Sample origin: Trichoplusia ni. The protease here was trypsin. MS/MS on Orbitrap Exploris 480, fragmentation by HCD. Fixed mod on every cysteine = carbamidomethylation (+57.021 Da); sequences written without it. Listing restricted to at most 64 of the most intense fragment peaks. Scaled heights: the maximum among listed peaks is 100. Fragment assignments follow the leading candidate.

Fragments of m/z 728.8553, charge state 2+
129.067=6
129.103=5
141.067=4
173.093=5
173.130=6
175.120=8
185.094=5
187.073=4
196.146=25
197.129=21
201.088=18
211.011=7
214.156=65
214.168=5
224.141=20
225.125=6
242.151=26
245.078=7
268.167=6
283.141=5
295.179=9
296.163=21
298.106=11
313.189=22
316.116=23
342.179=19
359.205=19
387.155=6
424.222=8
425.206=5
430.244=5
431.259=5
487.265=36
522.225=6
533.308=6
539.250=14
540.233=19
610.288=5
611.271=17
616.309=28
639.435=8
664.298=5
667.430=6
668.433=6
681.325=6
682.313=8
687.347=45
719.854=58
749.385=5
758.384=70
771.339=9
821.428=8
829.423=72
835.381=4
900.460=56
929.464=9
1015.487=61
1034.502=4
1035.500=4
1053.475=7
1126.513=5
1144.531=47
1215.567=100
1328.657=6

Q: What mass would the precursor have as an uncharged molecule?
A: By the relation M = (m/z − 1.00728) × 2, M is 1455.696 Da.

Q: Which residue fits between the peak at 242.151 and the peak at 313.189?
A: Subtraction gives 71.038, which matches the residue mass of alanine (A) (71.037).

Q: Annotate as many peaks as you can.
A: 175.120: y1; 359.205: y3; 430.244: y4; 487.265: y5; 616.309: y6; 687.347: y7; 758.384: y8; 829.423: y9; 900.460: y10; 1015.487: y11; 1144.531: y12; 1215.567: y13; 1328.657: y14; 242.151: b2; 313.189: b3; 342.179: y3-NH3; 1126.513: y12-H2O; 224.141: b2-H2O; 225.125: b2-NH3; 295.179: b3-H2O; 296.163: b3-NH3; 424.222: b4-H2O; 425.206: b4-NH3; 539.250: b5-H2O; 540.233: b5-NH3; 610.288: b6-H2O; 611.271: b6-NH3; 681.325: b7-H2O; 682.313: b7-NH3; 214.156: a2; 719.854: precursor-H2O++; 129.067: internal GA; 173.093: internal AE-CO; 185.094: internal PS; 187.073: internal DA; 201.088: internal AE; 245.078: internal ED; 298.106: internal AED-H2O; 316.116: internal AED; 387.155: internal AEDA

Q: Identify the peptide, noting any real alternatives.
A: QLAEDAAAAEGAPSR
Estimated confidence: 0.99

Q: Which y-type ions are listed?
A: y1, y3, y4, y5, y6, y7, y8, y9, y10, y11, y12, y13 and y14.

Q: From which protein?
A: Coatomer subunit beta' (LOC113504086, A0A7E5WNS7), residues 667 to 681.